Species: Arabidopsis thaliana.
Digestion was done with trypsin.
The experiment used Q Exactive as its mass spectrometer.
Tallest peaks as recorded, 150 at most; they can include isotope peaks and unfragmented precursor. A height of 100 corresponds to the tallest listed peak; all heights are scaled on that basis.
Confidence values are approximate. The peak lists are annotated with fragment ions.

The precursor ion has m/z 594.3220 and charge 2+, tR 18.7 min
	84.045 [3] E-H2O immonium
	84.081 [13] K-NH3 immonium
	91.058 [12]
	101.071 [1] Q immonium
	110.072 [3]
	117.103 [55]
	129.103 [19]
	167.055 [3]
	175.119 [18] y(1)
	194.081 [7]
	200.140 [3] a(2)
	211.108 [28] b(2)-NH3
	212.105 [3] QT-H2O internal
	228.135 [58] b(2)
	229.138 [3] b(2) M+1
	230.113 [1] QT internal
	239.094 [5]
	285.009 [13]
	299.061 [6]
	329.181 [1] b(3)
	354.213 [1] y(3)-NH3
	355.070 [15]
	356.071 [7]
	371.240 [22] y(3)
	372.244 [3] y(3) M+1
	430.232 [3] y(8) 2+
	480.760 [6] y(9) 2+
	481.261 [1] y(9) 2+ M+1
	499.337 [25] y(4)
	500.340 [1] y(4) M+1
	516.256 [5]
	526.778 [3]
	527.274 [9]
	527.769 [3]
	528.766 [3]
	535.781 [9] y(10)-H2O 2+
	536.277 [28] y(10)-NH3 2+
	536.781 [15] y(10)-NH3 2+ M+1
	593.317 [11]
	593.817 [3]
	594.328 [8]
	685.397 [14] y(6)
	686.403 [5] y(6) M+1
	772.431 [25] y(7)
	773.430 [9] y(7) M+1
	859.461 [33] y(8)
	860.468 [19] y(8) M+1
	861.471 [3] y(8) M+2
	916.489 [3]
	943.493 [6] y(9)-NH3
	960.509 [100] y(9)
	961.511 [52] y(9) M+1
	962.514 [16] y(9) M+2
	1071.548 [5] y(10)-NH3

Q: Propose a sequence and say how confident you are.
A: VQTSSGEKPVR, 99%

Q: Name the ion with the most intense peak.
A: m/z 960.509 is y(9): the last 9 residues (TSSGEKPVR), charge 1+.

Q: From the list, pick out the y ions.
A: y1, y3, y4, y6, y7, y8 and y9.

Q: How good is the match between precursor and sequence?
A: The mass error is -1.0 ppm, as the calculated m/z is 594.3226.